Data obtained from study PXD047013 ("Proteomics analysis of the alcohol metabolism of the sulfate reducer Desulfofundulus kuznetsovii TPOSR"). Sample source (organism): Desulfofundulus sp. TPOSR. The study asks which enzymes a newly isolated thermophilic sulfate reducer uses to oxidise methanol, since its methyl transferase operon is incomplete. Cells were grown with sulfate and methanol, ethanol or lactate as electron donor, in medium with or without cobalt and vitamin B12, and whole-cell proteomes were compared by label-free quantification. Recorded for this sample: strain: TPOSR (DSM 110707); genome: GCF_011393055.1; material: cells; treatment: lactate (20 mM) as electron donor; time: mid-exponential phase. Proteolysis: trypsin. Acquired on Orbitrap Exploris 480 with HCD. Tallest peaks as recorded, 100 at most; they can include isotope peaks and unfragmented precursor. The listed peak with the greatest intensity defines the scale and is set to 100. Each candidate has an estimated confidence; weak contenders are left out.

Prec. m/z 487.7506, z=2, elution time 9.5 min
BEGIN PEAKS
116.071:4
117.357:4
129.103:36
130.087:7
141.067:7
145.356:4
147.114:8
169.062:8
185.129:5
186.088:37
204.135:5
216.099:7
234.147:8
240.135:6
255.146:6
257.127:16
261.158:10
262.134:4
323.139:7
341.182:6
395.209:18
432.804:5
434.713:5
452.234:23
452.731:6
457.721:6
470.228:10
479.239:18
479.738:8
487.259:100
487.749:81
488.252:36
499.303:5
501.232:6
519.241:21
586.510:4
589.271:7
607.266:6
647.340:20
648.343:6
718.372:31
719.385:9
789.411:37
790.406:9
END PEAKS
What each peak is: 147.114 y1 +K, 204.135 y2 +G, 261.158 y3 +G, 519.241 y5 +EE, 647.340 y6 +K, 718.372 y7 +A, 789.411 y8 +A, 395.209 y8++, 452.234 y9++ +N, 186.088 b2 +AN, 257.127 b3 +A, 129.103 y1-H2O, 130.087 y1-NH3, 501.232 y5-H2O, 169.062 b2-NH3, 479.239 p-NH3++, 487.749 p++, 452.731 y9++ 13C, 479.738 p-NH3++ 13C, 488.252 p++ 13C, 648.343 y6 13C
Proposed sequence: ANAAKEEGGK [0.99]
Theoretical neutral mass: 973.4829 Da
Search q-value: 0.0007
Termini: one end was not made by the enzyme